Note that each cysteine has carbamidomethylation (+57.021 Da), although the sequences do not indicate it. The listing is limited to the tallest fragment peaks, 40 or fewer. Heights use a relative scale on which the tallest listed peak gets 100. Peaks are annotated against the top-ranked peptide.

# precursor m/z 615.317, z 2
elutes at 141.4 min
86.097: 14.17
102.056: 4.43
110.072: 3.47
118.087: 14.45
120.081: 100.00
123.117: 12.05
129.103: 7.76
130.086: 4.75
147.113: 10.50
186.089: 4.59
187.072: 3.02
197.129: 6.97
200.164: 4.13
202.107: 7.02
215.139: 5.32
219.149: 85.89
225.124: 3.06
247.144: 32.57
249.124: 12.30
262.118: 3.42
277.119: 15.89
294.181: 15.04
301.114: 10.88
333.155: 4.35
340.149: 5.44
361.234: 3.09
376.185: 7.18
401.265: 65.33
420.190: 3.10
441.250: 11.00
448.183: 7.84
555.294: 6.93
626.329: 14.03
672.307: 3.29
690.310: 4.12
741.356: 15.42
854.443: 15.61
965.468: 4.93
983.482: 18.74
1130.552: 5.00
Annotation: Imm-L/I at 86.097 | Imm-E at 102.056 | Imm-F at 120.081 | y(1)-H2O at 129.103 | y(1)-NH3 at 130.086 | y(1) at 147.113 | AN internal at 186.089 | DA internal at 187.072 | a(2) at 219.149 | b(2) at 247.144 | FE-CO internal at 249.124 | NF internal at 262.118 | FE internal at 277.119 | y(2) at 294.181 | DAN internal at 301.114 | ANF internal at 333.155 | b(3) at 376.185 | y(3) at 441.250 | DANF internal at 448.183 | y(4) at 555.294 | y(5) at 626.329 | y(6) at 741.356 | y(7) at 854.443 | y(8)-H2O at 965.468 | y(8) at 983.482 | y(9) at 1130.552
Rank 1: VFEIDANFFK
Est. probability: 99%
PTMs: none
Molecular formula: C60H84N12O16
Bonds covered: 9 of 9
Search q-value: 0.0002
Protein: Zinc finger CCCH domain-containing protein 15 homolog (F27D4.4, Q93618)
Organism: Caenorhabditis elegans
Precursor neutral mass: 1228.619 Da

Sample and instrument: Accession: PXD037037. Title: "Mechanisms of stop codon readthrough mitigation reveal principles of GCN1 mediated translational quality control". Species listed for the study: Caenorhabditis elegans and Homo sapiens. The protease used was trypsin. For these measurements the instrument was Q Exactive HF and fragmentation was done by HCD.